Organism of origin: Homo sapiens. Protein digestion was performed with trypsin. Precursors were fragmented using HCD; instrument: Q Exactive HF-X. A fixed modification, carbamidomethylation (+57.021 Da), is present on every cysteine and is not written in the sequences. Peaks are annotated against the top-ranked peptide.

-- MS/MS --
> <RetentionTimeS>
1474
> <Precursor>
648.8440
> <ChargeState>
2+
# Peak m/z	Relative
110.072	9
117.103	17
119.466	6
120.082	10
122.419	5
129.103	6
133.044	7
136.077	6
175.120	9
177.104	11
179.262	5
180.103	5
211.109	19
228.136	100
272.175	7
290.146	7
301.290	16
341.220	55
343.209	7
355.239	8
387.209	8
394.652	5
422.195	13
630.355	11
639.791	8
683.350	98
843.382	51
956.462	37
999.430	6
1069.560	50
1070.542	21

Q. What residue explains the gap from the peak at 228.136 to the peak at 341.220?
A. Subtraction gives 113.084, which matches the residue mass of leucine or isoleucine (L/I) (113.084).

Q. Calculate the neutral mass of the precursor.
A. Multiplying (m/z − 1.00728) by 2 gives a neutral mass of 1295.673 Da.

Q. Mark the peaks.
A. 175.120 = y1 +R, 272.175 = y2 +P, 343.209 = y3 +A, 683.350 = y7, 843.382 = y8 +C, 422.195 = y8(2+), 956.462 = y9 +L, 1069.560 = y10 +L, 228.136 = b2 +VQ, 341.220 = b3 +L, 211.109 = b2-NH3, 387.209 = internal LLC, 133.044 = Imm-C(cam)

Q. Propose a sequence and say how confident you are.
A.
- VQLLCPGGEAPR - very strong, 99%

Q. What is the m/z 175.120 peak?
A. The ion at m/z 175.120 is y1, corresponding to the last residue (R), charge 1+.

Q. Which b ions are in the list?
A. b2 and b3.